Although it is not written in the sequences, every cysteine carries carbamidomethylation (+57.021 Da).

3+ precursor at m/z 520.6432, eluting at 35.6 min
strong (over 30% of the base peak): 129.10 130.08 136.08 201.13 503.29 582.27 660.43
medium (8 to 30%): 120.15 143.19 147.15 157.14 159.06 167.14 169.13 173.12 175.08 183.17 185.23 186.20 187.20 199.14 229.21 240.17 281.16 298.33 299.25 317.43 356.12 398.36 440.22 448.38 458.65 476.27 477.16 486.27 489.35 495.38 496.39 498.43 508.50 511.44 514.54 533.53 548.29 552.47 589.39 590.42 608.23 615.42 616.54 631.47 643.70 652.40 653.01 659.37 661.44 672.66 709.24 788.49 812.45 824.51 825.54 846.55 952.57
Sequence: GKLVPLKDTISGFGK
Assignment confidence: very high
Formula: C72H122N18O20 | Theoretical neutral mass: 1558.9083 Da | Share of listed intensity explained: 32% | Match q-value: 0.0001 | From protein: ATP synthase subunit beta (A0A913WY50) | Protein's organism: Exaiptasia diaphana | Order not fixed by the main ion series: G1-K2, P5-K7, D8-G14
Fragment matches: 120.15 -> F immonium | 129.10 -> y(1)-H2O | 147.15 -> y(1) | 169.13 -> b(2)-NH3 | 186.20 -> b(2) | 299.25 -> b(3) | 398.36 -> b(4) | 495.38 -> b(5) or y(5) | 533.53 -> y(10)++ or b(10)++ | 582.27 -> y(11)++ | 631.47 -> y(12)++ | 824.51 -> y(8) | 825.54 -> y(8) isotope | 952.57 -> y(9) or b(9)

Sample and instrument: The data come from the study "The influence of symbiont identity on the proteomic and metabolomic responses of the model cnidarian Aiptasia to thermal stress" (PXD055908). This sample is of Exaiptasia diaphana origin. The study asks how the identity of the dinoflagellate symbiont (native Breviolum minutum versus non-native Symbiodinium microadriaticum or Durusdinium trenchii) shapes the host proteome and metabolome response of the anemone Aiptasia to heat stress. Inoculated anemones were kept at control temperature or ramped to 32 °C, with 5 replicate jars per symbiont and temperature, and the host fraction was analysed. Experimental condition: material: host tissue fraction (symbionts removed). Digestion of the proteins employed trypsin. MS instrument: Orbitrap Fusion Lumos | fragmentation: HCD. Fragment m/z values are accurate only to about 0.5.